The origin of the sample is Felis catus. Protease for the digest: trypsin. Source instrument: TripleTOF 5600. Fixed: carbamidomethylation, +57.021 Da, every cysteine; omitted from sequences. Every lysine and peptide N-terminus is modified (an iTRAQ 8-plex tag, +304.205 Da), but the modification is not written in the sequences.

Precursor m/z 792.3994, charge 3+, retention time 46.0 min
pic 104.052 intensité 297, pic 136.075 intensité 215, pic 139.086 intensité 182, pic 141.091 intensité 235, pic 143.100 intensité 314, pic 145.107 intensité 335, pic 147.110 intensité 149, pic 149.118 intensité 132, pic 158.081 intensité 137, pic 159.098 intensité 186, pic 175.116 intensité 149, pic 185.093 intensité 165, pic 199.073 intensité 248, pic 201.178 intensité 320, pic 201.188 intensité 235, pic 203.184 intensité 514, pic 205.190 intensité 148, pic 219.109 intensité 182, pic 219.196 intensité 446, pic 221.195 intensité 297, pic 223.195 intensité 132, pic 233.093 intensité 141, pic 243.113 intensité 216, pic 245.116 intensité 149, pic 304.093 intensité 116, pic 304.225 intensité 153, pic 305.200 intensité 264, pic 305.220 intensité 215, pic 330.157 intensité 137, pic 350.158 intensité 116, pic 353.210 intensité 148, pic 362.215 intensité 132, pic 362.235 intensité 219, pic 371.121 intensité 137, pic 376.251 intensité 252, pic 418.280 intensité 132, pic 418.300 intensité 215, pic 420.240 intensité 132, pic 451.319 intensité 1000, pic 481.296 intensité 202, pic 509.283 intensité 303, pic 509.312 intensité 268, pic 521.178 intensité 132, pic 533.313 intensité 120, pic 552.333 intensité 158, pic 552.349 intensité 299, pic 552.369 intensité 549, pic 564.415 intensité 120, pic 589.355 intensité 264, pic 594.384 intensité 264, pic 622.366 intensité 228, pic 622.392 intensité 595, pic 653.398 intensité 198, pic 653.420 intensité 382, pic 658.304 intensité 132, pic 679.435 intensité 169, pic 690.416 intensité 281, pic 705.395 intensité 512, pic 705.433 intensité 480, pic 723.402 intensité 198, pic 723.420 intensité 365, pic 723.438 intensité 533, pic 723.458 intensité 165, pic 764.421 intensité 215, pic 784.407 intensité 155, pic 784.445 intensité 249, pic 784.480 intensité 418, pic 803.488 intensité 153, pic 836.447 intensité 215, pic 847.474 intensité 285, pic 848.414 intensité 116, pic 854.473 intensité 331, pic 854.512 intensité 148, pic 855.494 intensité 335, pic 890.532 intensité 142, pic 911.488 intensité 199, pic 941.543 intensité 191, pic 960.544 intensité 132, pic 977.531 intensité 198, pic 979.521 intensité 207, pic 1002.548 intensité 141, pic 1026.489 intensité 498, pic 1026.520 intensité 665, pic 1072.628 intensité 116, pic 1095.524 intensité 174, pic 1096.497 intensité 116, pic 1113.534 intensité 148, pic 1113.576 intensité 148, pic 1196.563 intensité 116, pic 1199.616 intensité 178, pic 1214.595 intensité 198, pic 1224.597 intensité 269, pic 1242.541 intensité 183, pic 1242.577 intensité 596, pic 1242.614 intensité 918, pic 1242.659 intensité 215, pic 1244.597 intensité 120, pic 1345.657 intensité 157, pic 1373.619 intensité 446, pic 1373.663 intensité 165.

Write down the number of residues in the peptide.
It has 16 residues.

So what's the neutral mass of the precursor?
M = (m/z − 1.00728) × 3 = 2374.176 Da.

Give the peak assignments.
imm(M): 104.052
b1: 362.235
y1: 451.319
b2: 509.312
y2: 552.369
a3: 594.384
b3: 622.392
y3: 653.420
b4-H2O: 705.433
b4: 723.438
y4: 784.445
b5: 854.473
y5: 855.494
b6: 911.488
y6: 1002.548
b7: 1026.520
b8-H2O: 1095.524
b8: 1113.576
b9-H2O: 1224.597
b9: 1242.614
b10: 1373.619

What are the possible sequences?
GFLTMGDSEMFAMTTK
Confidence in the match: 0.99

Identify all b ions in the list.
b1, b2, b3, b4, b5, b6, b7, b8, b9 and b10.

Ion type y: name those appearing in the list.
y1, y2, y3, y4, y5 and y6.

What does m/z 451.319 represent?
The annotation at m/z 451.319 is y1, which stands for the last residue (K), charge 1+.

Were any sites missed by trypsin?
Zero.